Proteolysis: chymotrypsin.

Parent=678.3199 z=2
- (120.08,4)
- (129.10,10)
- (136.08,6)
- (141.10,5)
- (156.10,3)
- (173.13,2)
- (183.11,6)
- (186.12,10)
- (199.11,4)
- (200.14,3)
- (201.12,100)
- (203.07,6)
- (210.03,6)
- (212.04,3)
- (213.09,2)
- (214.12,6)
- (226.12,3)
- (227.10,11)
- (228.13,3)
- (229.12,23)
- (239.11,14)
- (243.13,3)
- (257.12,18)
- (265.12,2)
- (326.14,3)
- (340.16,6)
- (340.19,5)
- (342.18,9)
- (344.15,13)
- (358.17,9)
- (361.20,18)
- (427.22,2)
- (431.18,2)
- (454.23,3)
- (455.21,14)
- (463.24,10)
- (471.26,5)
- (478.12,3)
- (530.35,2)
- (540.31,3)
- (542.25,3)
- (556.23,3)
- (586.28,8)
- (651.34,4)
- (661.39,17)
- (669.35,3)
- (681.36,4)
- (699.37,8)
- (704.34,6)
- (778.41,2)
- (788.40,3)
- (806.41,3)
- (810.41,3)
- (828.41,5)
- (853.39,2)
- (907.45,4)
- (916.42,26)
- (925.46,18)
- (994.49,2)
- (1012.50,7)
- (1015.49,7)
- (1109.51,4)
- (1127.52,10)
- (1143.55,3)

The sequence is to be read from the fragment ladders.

For precursor m/z 678.3199 and charge 2+: neutral mass 1354.625 Da.

y series, read from the C-terminus, starting from water plus a proton (19.018):
y2 257.12: +238.10 = a gap that may be H + T (this step gives no order)
y3 358.17: +101.05 = T
y4 471.26: +113.09 = L/I
y5 586.28: +115.02 = D
y6 699.37: +113.09 = L/I
y7 828.41: +129.04 = E
y8 925.46: +97.05 = P
y9 1012.50: +87.04 = S
y10 1127.52: +115.02 = D
From the last y ion up to MH+: 228.11 = a gap that may be D + L/I, or E + V, or M + P (this step gives no order)

The b series goes from the N-terminus, and its starting value is a proton (1.007):
b2 229.12: +228.11 = a gap that may be D + L/I, or E + V, or M + P (this step gives no order)
b3 344.15: +115.03 = D
b4 431.18: +87.03 = S

From these steps alone: {228.11}DSPELDLT{238.10}. L stands for leucine or isoleucine, which have the same mass.

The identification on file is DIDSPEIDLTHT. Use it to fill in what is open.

228.11 = DI (calculated 228.111)
238.10 = HT (calculated 238.107)
Its calculated mass is 1354.625 Da, and the precursor gives 1354.625.

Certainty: firm, 99%
Peaks accounted for: 257.12 y(2); 358.17 y(3); 471.26 y(4); 586.28 y(5); 699.37 y(6); 828.41 y(7); 925.46 y(8); 463.24 y(8)(2+); 1012.50 y(9); 1127.52 y(10); 229.12 b(2); 344.15 b(3); 431.18 b(4); 239.11 y(2)-18; 340.16 y(3)-18; 681.36 y(6)-18; 810.41 y(7)-18; 907.45 y(8)-18; 454.23 y(8)-18(2+); 994.49 y(9)-18; 1109.51 y(10)-18; 326.14 b(3)-18; 201.12 a(2); 199.11 internal PE-28; 203.07 internal DS; 227.10 internal PE; 243.13 internal EI; 340.19 internal PEI; 427.22 internal SPEI; 455.21 internal PEID; 669.35 internal PEIDLT